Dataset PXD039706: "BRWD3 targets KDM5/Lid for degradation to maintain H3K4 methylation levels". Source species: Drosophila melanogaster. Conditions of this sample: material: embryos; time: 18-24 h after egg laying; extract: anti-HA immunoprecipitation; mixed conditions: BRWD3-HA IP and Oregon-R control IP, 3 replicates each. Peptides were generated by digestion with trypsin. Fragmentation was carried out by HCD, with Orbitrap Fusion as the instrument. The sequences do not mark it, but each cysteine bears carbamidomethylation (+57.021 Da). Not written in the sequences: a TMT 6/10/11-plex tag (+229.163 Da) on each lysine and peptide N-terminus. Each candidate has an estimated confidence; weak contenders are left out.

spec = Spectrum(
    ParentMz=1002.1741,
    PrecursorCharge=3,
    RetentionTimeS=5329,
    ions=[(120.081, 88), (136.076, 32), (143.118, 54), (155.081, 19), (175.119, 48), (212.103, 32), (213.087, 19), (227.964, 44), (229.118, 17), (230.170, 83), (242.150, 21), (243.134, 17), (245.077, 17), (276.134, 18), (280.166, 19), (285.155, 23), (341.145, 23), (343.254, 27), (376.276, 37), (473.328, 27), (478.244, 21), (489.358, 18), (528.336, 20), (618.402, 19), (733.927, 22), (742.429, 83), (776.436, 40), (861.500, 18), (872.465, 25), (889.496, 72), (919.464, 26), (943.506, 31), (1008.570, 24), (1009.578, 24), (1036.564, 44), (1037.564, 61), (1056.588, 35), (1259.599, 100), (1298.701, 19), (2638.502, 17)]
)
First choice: LANVDFFPNGPSTGVPGADNVVEATMR, 90%
Modifications: only the fixed ones | Precursor mass error: +1.4 ppm | Neutral mass: 3003.500 Da | Order not fixed by the main ion series: A2-N3, V4-D5, P8-V15, P16-D19, N20-E23, A24-M26
Labelled peaks: 175.119 y(1) | 478.244 y(4) | 919.464 y(8) | 1259.599 y(12) | 343.254 b(1) | 528.336 b(3) | 742.429 b(5) | 889.496 b(6) | 1036.564 b(7) | 872.465 b(6)-NH3 | 861.500 a(6) | 1008.570 a(7) | 155.081 GP internal | 212.103 PN internal | 229.118 VE internal | 285.155 ANV internal | 341.145 PGAD internal | 120.081 imm(F) | 230.170 tag ion | 1009.578 a(7) isotope